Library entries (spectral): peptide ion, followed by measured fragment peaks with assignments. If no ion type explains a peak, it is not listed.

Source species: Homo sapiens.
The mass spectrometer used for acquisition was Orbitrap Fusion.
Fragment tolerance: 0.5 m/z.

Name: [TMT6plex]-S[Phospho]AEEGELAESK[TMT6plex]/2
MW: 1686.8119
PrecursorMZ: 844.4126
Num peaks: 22
370.20 4 b2-98
376.20 5 y1
397.07 4 b1
463.21 10 y2
499.15 3 b3-98
569.17 2 a3
592.26 5 y3
597.18 2 b3
628.28 3 b4-98
663.36 4 y4
726.13 2 b4
776.40 5 y5
795.37 100 precursor-98^2
814.36 2 b6-98
835.37 8 precursor-18^2
927.39 3 b7-98
962.38 8 y7
998.30 2 b8-98
1091.49 4 y8
1127.42 2 b9-98
1220.47 3 y9
1291.56 4 y10
Match confidence: 99%

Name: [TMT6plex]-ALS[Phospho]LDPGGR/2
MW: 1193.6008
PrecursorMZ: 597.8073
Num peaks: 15
175.11 3 y1
273.16 2 a1
301.17 5 b1
368.20 3 y4-18
369.09 7 y4-17
386.15 100 y4
387.08 4 y4 isotope
414.12 4 b2
483.19 8 b3-98 or y5-18
548.78 37 precursor-98^2
683.25 2 y7-98
711.35 63 b5-98
712.41 2 b5-98 isotope
796.34 2 y8-98
809.35 8 b5
Match confidence: 99%